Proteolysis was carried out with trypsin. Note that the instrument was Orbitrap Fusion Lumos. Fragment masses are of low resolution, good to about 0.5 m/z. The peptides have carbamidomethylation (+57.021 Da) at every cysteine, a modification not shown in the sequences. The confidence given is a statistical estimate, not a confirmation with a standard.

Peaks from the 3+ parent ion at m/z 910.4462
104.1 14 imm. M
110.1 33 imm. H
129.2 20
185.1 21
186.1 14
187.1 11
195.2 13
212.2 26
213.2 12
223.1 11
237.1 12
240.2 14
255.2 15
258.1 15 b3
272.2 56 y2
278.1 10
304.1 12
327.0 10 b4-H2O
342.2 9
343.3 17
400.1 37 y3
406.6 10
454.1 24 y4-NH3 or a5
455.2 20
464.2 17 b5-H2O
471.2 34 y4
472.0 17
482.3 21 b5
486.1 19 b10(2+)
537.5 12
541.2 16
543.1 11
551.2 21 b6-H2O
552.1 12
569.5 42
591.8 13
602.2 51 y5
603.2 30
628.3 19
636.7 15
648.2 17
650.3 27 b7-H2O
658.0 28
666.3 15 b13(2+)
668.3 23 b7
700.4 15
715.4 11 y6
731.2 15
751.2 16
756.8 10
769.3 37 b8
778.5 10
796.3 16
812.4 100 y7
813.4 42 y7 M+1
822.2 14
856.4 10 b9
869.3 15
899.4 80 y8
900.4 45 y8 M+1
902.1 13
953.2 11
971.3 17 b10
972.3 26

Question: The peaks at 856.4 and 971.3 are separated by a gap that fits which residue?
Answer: Between the peaks lies a gap of 114.9, matching aspartate (D), for which the residue mass is 115.0.

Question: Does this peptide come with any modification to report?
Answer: Negative.

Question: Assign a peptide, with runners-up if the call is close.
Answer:
1. SGISHSVTSDMQTIEQESPIMAKPR - 0.99

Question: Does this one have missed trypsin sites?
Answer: Missed cleavages: none.

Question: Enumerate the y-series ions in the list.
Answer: y2, y3, y4, y5, y6, y7 and y8.

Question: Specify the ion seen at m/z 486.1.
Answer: At m/z 486.1 the ion is b10(2+), which denotes the first 10 residues (SGISHSVTSD), charge 2+.

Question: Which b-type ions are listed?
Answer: b3, b5, b7, b8, b9, b10 and b13.